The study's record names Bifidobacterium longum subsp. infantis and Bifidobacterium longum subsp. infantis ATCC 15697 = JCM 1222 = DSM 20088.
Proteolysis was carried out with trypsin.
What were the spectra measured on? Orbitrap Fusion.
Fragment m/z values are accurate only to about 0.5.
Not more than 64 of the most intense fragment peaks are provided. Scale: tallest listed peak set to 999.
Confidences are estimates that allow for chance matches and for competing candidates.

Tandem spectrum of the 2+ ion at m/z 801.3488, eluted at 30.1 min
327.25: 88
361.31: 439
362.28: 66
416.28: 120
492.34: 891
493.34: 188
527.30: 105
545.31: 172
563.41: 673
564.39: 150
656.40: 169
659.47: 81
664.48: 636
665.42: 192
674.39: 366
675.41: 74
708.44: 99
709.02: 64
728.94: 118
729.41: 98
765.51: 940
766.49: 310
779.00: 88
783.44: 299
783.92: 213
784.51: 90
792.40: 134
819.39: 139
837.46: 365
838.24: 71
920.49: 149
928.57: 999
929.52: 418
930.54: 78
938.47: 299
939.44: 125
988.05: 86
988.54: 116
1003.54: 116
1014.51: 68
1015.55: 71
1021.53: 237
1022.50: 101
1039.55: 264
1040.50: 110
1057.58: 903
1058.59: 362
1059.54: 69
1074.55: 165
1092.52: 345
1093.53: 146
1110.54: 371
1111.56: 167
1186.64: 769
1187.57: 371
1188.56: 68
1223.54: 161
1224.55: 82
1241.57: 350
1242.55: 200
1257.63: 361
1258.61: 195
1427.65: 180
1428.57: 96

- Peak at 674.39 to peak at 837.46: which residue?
  A gap of 163.07 fits tyrosine (Y), residue mass 163.06.

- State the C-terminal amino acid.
  Residue: arginine (R).

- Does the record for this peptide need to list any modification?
  Modifications to report: none.

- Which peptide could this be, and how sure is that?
    ADSAAEEYTTAMWR | 99%

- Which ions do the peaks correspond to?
  - 327.25: b4-18
- 361.31: y2
- 362.28: y2 M+1
- 416.28: b5
- 492.34: y3
- 493.34: y3 M+1
- 527.30: b6-18
- 545.31: b6
- 563.41: y4
- 564.39: y4 M+1
- 656.40: b7-18
- 664.48: y5
- 665.42: y5 M+1
- 674.39: b7
- 675.41: b7 M+1
- 708.44: y12^2
- 765.51: y6
- 766.49: y6 M+1
- 792.40: precursor-18^2
- 819.39: b8-18
- 837.46: b8
- 920.49: b9-18
- 928.57: y7
- 929.52: y7 M+1
- 938.47: b9
- 939.44: b9 M+1
- 1021.53: b10-18
- 1022.50: b10-18 M+1
- 1039.55: b10
- 1040.50: b10 M+1
- 1057.58: y8
- 1058.59: y8 M+1
- 1092.52: b11-18
- 1093.53: b11-18 M+1
- 1110.54: b11
- 1111.56: b11 M+1
- 1186.64: y9
- 1187.57: y9 M+1
- 1223.54: b12-18
- 1224.55: b12-18 M+1
- 1241.57: b12
- 1242.55: b12 M+1
- 1257.63: y10
- 1258.61: y10 M+1
- 1427.65: b13
- 1428.57: b13 M+1

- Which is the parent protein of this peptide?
  Serine--tRNA ligase (serS, B7GN83, Bifidobacterium longum), residues 88 to 101.

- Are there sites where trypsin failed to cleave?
  There are none.

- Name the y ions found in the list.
  y2, y3, y4, y5, y6, y7, y8, y9, y10 and y12.